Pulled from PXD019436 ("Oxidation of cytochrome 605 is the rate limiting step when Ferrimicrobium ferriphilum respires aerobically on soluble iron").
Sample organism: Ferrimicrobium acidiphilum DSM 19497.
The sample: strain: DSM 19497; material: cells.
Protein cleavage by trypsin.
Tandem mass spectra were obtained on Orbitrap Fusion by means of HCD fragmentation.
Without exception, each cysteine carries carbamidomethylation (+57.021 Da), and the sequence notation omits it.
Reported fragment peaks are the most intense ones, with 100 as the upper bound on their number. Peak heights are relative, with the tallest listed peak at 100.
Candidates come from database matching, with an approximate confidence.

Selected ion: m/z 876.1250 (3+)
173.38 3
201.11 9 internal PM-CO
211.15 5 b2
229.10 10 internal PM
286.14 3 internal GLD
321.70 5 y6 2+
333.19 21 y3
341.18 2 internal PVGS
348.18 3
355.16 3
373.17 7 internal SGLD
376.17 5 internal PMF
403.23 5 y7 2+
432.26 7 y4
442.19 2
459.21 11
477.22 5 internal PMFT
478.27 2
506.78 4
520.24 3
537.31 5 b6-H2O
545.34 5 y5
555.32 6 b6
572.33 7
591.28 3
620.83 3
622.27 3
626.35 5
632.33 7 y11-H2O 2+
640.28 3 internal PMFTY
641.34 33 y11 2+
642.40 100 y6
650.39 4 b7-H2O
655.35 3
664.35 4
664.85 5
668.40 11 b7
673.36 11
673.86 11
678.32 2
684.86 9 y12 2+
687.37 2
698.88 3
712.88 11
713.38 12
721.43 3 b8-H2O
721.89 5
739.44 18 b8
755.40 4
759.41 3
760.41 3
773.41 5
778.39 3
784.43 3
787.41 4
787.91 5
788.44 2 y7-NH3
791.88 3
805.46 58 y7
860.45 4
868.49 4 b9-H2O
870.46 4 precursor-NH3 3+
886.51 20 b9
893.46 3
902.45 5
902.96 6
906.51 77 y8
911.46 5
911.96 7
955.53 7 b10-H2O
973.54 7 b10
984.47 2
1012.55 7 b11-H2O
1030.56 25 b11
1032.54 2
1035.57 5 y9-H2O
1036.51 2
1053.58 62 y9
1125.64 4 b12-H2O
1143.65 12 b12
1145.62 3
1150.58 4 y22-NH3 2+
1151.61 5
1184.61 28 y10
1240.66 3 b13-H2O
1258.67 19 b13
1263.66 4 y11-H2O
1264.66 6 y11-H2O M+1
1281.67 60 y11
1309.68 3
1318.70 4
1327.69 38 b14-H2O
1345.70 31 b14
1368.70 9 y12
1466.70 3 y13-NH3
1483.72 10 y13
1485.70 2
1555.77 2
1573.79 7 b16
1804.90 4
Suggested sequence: LPVGSTIAFSGLDSPMFTYPLVGTR, probability 0.95; alternatively PLVGSTIAFSGLDSPMFTYPLVGTR, probability 0.05
Modifications: none | Elemental formula: C121H188N28O35S | Theoretical neutral mass: 2625.3513 Da | Mass error: +0.7 ppm | Explained intensity: 79% | Bonds covered: 18 of 24 | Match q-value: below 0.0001 | From protein: Glycosyltransferase RgtA/B/C/D-like domain-containing protein (FEAC_29130, A0A0D8FQC8)